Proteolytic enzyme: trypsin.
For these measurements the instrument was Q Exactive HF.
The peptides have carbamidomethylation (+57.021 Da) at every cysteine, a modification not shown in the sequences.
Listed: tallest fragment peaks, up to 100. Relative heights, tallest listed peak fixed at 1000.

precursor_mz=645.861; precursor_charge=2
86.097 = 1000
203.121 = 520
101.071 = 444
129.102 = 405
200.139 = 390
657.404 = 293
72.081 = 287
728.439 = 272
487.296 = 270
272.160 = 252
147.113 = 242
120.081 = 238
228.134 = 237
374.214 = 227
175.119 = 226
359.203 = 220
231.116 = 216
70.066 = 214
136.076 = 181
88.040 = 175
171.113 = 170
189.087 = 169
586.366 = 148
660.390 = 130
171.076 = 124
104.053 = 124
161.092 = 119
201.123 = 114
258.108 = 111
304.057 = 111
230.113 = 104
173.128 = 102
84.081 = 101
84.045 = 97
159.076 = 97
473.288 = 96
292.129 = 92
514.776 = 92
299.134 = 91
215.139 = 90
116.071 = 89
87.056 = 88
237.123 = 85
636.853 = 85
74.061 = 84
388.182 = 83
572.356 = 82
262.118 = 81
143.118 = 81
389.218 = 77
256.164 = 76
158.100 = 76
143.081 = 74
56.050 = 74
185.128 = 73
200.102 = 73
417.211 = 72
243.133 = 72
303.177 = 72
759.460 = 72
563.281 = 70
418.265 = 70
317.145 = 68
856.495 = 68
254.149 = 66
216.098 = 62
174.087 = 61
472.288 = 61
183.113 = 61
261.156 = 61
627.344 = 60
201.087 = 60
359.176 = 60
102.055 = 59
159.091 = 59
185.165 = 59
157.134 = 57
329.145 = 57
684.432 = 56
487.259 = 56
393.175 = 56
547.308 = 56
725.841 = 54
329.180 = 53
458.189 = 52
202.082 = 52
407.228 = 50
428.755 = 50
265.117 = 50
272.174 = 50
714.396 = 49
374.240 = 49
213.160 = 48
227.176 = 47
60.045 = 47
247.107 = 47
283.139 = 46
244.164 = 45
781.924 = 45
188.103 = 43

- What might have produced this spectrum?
  IGTYQAAVLAQR (prob. 99%)

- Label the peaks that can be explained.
  L/I immonium at 86.097, Q immonium at 101.071, y6 at 657.404, V immonium at 72.081, y7 at 728.439, y4 at 487.296, b3 at 272.160, y3 at 374.214, y1 at 175.119, Y immonium at 136.076, b2 at 171.113, y5 at 586.366, Q-NH3 immonium at 84.045, parent-H2O++ at 636.853, T immonium at 74.061, a2 at 143.118, b4-H2O at 417.211, y2 at 303.177, b5 at 563.281, y8 at 856.495, b3-H2O at 254.149, internal TYQ at 393.175, y8++ at 428.755, a3 at 244.164

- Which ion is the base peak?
  The annotation at m/z 86.097 is L/I immonium, which stands for the immonium ion of leucine or isoleucine.

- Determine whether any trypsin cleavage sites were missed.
  Count: 0.

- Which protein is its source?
  Methylthioribose-1-phosphate isomerase (MRI1, J9VTX2), residues 277 to 288.